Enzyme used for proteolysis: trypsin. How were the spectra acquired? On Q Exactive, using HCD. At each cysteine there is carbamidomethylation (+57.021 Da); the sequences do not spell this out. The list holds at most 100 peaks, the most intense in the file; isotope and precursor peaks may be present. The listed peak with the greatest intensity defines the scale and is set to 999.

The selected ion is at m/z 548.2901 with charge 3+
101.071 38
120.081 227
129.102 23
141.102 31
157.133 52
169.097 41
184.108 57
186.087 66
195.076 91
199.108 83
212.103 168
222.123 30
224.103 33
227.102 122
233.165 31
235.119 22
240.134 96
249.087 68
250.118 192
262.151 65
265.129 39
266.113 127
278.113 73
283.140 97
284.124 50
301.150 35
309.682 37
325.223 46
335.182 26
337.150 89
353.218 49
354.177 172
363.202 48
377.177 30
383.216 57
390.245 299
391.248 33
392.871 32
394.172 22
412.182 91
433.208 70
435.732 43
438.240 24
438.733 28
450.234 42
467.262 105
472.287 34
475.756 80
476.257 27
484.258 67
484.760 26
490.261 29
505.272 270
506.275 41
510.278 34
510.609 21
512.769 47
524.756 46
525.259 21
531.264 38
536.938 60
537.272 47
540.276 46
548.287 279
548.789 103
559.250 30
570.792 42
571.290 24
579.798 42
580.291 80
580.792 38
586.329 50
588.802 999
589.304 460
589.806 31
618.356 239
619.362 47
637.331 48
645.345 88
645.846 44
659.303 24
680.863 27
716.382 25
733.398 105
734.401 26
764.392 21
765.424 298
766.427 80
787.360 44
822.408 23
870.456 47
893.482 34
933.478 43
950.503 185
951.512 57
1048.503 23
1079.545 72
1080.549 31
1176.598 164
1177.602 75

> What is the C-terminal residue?
That is lysine (K).

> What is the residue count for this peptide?
15 residues.

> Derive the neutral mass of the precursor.
In daltons, 1641.848, from (m/z − 1.00728) × 3.

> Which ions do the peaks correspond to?
Q immonium = 101.071; F immonium = 120.081; y1-H2O = 129.102; internal PA-CO = 141.102; internal PA = 169.097; a2 = 184.108; internal GQ = 186.087; b2-NH3 = 195.076; internal PE-CO = 199.108; b2 = 212.103; internal PE = 227.102; internal PAA = 240.134; b3-H2O = 265.129; b3-NH3 = 266.113; b3 = 283.140; internal PEG = 284.124; y5++ = 309.682; b4-NH3 = 337.150; internal PAAI = 353.218; b4 = 354.177; y6++ = 383.216; y3 = 390.245; y3 iso1 = 391.248; internal PEGQ = 412.182; y7-H2O++ = 438.240; y7-NH3++ = 438.733; b5-NH3 = 450.234; b5 = 467.262; y8++ = 475.756; y8++ iso1 = 476.257; y4 = 505.272; y4 iso1 = 506.275; y14+++ = 510.278; y14+++ iso1 = 510.609; y9++ = 540.276; parent+++ = 548.287; internal PEGQF = 559.250; y10-H2O++ = 579.798; y10-NH3++ = 580.291; y10-NH3++ iso1 = 580.792; y10++ = 588.802; y10++ iso1 = 589.304; y10++ iso2 = 589.806; y5 = 618.356; y5 iso1 = 619.362; y11++ = 645.345; y11++ iso1 = 645.846; y12++ = 680.863; y13++ = 716.382; y6 = 765.424; y6 iso1 = 766.427; y7 = 893.482; y8-NH3 = 933.478; y8 = 950.503; y8 iso1 = 951.512; y9 = 1079.545; y9 iso1 = 1080.549; y10 = 1176.598; y10 iso1 = 1177.602

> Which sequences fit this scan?
NPAAIPEGQFIDSRK
Chance of being right: 0.99
Lower-ranked matches: none close